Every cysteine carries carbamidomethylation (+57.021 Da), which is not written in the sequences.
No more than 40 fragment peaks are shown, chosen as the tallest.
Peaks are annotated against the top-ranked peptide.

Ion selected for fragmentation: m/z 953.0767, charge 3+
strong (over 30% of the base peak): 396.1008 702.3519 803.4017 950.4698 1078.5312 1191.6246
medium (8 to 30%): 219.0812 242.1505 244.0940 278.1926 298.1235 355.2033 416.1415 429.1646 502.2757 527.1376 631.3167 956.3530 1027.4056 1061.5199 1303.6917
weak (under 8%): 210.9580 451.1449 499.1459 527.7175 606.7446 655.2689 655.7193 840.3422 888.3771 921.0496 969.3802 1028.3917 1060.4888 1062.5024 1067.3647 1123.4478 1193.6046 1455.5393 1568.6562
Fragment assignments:
int(LQ): 242.1505
int(EN): 244.0940
b3-H3PO4+: 298.1235
y3+: 355.2033
b3+: 396.1008
int(NEGD): 416.1415
b4-H3PO4+: 429.1646
a4+: 499.1459
y4+: 502.2757
b4+: 527.1376
y5+: 631.3167
b6-H3PO4+: 655.2689
y6+: 702.3519
y7+: 803.4017
b8-H3PO4+: 840.3422
y8+: 950.4698
b9-H3PO4+: 969.3802
y9-NH3+: 1061.5199
b9+: 1067.3647
y9+: 1078.5312
y10+: 1191.6246
b14-H3PO4+: 1455.5393
b15-H3PO4+: 1568.6562
Peptide candidates:
- S[Phospho]PMMPENAENEGDALLQFTAEFSSR[Label:13C(6)] [confident, 99%]
Mods: phosphorylation on S1 and a heavy SILAC label on R25 | Calculated mass: 2856.2079 Da | Precursor error: +0.1 ppm | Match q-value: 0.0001 | Protein match: FAS-associated factor 1 (FAF1, Q9UNN5) | Organism: Homo sapiens | Measured neutral mass: 2856.208 Da

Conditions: The biological material was derived from Homo sapiens. Proteins were cut into peptides with trypsin. Analysis was carried out on Q Exactive HF-X. Fragment m/z values are singly charged equivalents where a charge could be assigned, and as recorded otherwise.